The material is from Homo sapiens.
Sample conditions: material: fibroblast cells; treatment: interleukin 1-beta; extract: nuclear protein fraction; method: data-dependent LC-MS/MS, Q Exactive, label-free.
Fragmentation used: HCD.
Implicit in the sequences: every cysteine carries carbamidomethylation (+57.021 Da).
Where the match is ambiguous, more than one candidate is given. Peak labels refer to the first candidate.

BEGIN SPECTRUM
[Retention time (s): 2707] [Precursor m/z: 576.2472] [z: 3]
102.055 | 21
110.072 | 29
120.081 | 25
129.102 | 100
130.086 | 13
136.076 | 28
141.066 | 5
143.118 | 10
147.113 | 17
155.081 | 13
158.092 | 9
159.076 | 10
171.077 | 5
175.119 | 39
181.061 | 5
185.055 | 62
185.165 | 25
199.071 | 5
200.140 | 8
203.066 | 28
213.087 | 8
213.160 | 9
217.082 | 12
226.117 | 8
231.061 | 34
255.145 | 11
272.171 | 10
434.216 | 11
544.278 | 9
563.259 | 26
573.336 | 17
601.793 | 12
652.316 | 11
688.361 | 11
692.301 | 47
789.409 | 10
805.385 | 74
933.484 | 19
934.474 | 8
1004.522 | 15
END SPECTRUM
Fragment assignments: y1 +R 175.119 | y3 +CV 434.216 | y4 +E 563.259 | y5 +E 692.301 | y6 +L 805.385 | y7 +K 933.484 | y8 +A 1004.522 | b2 +DD 231.061 | y1-NH3 158.092 | a2 203.066 | imm E 102.055
Candidate peptides:
  DDETDM[+15.9949]AKLEECVR (prob. 0.99)
Modified residues: oxidation on M6
Monoisotopic mass: 1725.7186 Da
Precursor error: +0.7 ppm
From protein: Elongation factor 1-beta (EEF1B2, P24534)